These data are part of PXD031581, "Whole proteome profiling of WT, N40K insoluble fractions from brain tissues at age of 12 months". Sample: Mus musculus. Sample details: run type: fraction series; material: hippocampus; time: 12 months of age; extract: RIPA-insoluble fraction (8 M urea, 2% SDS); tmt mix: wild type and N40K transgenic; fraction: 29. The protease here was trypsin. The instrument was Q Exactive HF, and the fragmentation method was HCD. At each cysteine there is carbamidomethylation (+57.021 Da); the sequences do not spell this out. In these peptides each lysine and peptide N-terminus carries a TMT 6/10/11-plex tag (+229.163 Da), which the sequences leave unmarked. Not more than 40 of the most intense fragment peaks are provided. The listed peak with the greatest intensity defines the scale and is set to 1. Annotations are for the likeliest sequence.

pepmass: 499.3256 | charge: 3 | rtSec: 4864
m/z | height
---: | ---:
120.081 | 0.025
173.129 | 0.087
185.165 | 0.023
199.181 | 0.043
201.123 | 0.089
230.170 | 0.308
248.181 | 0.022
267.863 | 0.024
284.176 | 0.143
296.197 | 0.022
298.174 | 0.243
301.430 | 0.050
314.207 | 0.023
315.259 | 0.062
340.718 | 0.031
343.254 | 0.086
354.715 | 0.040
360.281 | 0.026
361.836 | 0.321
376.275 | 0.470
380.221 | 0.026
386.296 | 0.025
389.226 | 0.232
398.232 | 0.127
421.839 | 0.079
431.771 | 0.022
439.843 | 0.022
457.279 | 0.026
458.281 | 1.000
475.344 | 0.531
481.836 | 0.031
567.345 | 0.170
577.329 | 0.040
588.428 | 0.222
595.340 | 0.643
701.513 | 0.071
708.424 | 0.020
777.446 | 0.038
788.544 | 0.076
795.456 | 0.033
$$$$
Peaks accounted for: b2 458.281 | b3 595.340 | y2 475.344 | y1 376.275 | tag ion 230.170 | b3++ 298.174 | b5-H2O++ 389.226 | y3 588.428 | a3 567.345 | b5++ 398.232 | LS internal 201.123 | LS-CO internal 173.129 | b1 343.254 | y5 788.544 | y4 701.513 | a1 315.259 | b3-H2O 577.329 | b4++ 354.715 | b5-H2O 777.446 | b5 795.456 | LSL internal 314.207 | LSL-H2O internal 296.197 | b4 708.424
Candidate: IDHLSLIVK - near certain, 99%
Mass error: +0.7 ppm; Intensity explained: 83%; Cleavages seen: 8 of 8; Protein match: Protein FAM81A (Fam81a, Q3UXZ6); Residues: 248-256; Precursor neutral mass: 1494.955 Da; Order not shown by the fragments: none